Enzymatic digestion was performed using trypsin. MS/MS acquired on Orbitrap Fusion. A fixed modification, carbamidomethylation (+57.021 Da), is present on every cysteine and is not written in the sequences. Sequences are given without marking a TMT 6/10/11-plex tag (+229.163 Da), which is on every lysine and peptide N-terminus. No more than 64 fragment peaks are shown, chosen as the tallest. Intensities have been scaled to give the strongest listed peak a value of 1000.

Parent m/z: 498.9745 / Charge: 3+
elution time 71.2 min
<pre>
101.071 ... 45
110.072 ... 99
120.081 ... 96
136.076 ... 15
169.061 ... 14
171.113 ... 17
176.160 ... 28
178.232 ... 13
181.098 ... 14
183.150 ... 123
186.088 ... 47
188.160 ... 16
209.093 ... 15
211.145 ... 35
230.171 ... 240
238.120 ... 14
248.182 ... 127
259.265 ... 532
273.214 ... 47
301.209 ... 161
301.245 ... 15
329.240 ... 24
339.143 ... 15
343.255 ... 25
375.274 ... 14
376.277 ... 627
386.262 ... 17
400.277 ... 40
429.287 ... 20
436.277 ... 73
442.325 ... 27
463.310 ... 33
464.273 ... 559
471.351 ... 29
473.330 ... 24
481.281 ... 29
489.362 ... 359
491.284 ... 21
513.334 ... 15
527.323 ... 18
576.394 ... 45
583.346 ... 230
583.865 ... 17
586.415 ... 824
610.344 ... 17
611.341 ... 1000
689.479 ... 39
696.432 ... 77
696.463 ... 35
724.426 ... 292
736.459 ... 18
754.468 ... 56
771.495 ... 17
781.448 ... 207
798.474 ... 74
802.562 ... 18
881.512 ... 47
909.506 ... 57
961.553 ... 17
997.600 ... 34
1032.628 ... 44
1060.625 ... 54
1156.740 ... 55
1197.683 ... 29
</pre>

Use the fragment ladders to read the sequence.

The precursor at m/z 498.9745, charge 3+, has a neutral mass of 1493.902 Da.

y ions: C-terminus first, starting mass water plus a proton (19.018):
y1 376.277: +357.259 = K(+229.16)
y2 489.362: +113.085 = L/I
y3 586.415: +97.053 = P
y5 771.495: +185.080 = a gap (could be A + N, or G + Q, in either order)
Step from the last y ion to MH+: 723.41 = an unresolved gap

b ions read from the N-terminal end; the starting point is a proton (1.007):
b1 301.209: +300.202 = A with the terminal +229.16
b2 464.273: +163.064 = Y
b3 611.341: +147.068 = F
b4 724.426: +113.085 = L/I
b5 781.448: +57.022 = G
b6 909.506: +128.058 = Q
What remains between the final b ion and the whole peptide (MH+, less water)? 567.39 = an unresolved gap

Spectrum assigned to AYFLGQPIK (calc. 1493.901 Da). Caveat: nothing in these steps tells L from I.

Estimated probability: 99%
Peak labels:
  101.071 imm. Q
  120.081 imm. F
  136.076 imm. Y
  171.113 int. LG
  183.150 int. PI-CO
  186.088 int. GQ
  211.145 int. PI
  230.171 whole tag
  273.214 a1
  301.209 b1
  376.277 y1
  436.277 a2
  464.273 b2
  471.351 y2-H2O
  489.362 y2
  583.346 a3
  586.415 y3
  611.341 b3
  696.432 a4
  696.463 y4-H2O
  724.426 b4
  754.468 y5-NH3
  771.495 y5
  781.448 b5
  881.512 a6
  909.506 b6